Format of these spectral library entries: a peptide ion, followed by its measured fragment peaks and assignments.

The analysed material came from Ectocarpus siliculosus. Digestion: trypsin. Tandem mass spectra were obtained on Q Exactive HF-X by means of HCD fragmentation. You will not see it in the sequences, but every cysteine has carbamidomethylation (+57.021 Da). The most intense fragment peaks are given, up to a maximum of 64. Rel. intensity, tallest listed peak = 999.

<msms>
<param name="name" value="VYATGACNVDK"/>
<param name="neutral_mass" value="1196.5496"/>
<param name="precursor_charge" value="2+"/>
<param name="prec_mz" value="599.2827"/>
<x>84.081 86.097 101.071 102.055 110.072 129.066 129.103 131.082 133.043 136.076 141.066 147.113 155.081 158.092 159.076 169.097 173.092 175.119 186.087 204.081 207.113 211.144 215.087 229.130 232.076 234.072 235.144 239.114 257.124 262.141 263.139 319.108 334.177 368.714 369.215 384.199 389.238 459.210 472.251 475.249 485.359 508.252 540.740 568.284 574.792 575.296 582.268 590.294 590.788 635.281 706.317 712.668 713.005 713.335 755.688 763.340 765.410 766.412 774.694 864.388 935.425 965.513 966.527 1098.483</x>
<rel_int>117 87 68 53 155 112 223 80 68 789 92 92 48 48 90 64 56 216 320 132 60 49 56 113 98 48 999 56 57 66 531 64 101 150 226 57 54 51 112 55 256 61 54 116 99 186 48 80 194 70 57 115 346 132 82 219 66 73 84 226 385 52 113 64</rel_int>
<ion>"immonium K-NH3" "" "int(GA-CO)" "" "" "int(GA)" "y1-H2O" "int(TG-CO)" "immonium C(cam)" "immonium Y" "int(TG-H2O)" "y1" "int(AT-H2O)" "" "int(TG)" "" "int(AT)" "" "" "int(AC-CO)" "" "" "" "" "int(AC)" "" "a2" "" "" "y2" "b2" "" "b3" "" "" "" "" "y9-H2O²⁺" "" "y4" "" "" "y10-H2O²⁺" "" "" "" "" "" "" "y5" "y6" "" "" "" "" "y7" "" "" "" "y8" "y9" "" "" "y10"</ion>
</msms>
Posterior probability: 99%